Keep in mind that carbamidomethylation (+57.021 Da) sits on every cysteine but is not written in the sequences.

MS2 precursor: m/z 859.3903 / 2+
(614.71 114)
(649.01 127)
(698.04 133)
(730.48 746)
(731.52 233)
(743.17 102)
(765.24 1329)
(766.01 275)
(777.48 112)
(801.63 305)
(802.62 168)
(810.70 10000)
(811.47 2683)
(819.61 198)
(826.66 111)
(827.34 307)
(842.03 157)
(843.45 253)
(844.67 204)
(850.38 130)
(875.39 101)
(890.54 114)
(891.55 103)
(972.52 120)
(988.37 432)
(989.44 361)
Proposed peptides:
1. YCS[Phospho]RVEIPSGQVSR, 0.90
Elemental formula: C68H113N22O26PS
Calculated mass: 1716.7655 Da
Share of listed intensity explained: 62%
Bond coverage: 2 of 13
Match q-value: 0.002
Organism: Mus musculus
Peaks accounted for: {"y7": 730.48, "y7 isotope": 731.52, "b6-H3PO4": 777.48, "precursor-H3PO4++": 810.70, "y8": 843.45, "b7": 988.37}

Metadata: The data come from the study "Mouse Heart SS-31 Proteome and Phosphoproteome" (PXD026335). The sample analysed here came from Mus musculus. Sample details: material: heart; extract: phosphopeptide enrichment (Fe-IMAC); method: LTQ Orbitrap Velos, CID ion trap MS/MS. enzyme=trypsin. How were the ions fragmented? By CID. The fragment scans are low resolution (about ±0.5 m/z).